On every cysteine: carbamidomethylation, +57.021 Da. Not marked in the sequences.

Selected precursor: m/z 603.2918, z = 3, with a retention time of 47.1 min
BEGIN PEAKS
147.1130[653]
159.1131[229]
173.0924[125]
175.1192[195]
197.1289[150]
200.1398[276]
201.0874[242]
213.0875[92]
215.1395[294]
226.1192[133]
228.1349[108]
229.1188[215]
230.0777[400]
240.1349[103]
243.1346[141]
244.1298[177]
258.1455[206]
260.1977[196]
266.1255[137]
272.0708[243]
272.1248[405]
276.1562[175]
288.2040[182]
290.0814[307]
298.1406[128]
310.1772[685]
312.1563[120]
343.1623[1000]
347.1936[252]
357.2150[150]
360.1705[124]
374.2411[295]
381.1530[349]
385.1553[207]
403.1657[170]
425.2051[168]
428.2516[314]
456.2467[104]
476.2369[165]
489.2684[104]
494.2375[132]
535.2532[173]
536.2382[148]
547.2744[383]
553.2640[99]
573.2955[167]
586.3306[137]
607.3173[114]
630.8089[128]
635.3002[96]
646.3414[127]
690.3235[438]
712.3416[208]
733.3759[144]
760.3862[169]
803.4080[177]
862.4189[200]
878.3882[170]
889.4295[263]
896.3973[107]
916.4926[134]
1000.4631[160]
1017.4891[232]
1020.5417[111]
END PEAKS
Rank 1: AAEIYDKQENVAEAEK (90%)
Error: -5.5 ppm | Matched intensity: 36% | Bonds covered: 13 of 15 | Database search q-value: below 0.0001 | Protein match: Tetratricopeptide repeat protein (HMPREF0397_1026, D5RCU1) | Location: 864-879 | Organism: Fusobacterium nucleatum
Fragment annotation:
int. ENV: 343.1623
y1: 147.1130
b3: 272.1248
y5: 547.2744
y8: 889.4295
y3: 347.1936
y9: 1017.4891
y12++: 712.3416
y2-H2O: 258.1455
a3: 244.1298
y2: 276.1562
int. YDKQ: 535.2532
y7: 760.3862
y10++: 573.2955
y4: 476.2369
y9-NH3: 1000.4631
y11++: 630.8089
y6: 646.3414

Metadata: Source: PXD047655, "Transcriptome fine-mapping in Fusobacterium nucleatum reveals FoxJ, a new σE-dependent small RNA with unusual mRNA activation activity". In terms of species, the sample is from Fusobacterium nucleatum subsp. nucleatum ATCC 23726. Sample details: strain: ATCC 23726; material: cells; genome: NZ_CP028109.1. Proteolysis: trypsin. Spectra from Orbitrap Fusion, fragmentation method HCD.